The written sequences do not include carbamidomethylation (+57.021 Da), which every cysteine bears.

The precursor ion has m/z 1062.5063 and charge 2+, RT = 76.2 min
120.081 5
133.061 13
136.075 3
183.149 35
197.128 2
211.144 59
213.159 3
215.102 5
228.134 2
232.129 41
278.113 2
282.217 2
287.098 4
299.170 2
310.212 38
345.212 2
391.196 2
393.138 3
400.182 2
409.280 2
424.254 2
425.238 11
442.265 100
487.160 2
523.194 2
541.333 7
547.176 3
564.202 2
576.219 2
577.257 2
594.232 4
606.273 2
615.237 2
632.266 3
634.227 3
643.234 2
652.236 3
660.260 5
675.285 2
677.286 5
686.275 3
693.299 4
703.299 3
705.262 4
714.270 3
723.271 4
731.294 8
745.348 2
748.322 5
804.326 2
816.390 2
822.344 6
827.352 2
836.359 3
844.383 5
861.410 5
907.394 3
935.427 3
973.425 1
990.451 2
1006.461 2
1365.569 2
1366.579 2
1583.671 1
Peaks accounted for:
  120.081 immonium F
  133.061 y1
  136.075 immonium Y
  183.149 internal PI-CO
  197.128 internal VP
  211.144 internal PI
  213.159 internal IV
  215.102 y2-NH3
  228.134 internal NL
  232.129 y2
  278.113 internal YN
  287.098 b3
  299.170 internal NLA
  310.212 internal VPI
  345.212 y3
  391.196 internal YNL
  393.138 internal NDY
  409.280 internal VPIV
  424.254 y4-H2O
  425.238 y4-NH3
  442.265 y4
  541.333 y5
  547.176 b5-NH3
  564.202 b5
  660.260 b6-NH3
  677.286 b6
  731.294 b7-NH3
  748.322 b7
  844.383 b8-NH3
  861.410 b8
  973.425 b9-NH3
  990.451 b9
  1365.569 b13
  1366.579 b13 iso1
  1583.671 b15
Interpretation: GNDYNLAIESGCAFAVPIVN
Match confidence: 99%
PTMs: only the fixed ones
Chemical formula: C93H142N24O31S
Cleavages seen: 12 of 19
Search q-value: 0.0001

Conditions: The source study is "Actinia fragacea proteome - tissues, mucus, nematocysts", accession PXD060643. In terms of species, the sample is from Actinia fragacea. Experimental condition: material: nematocysts; extract: SDT buffer protein extract, trypsin digest. The protease here was trypsin. Instrument = Q Exactive HF.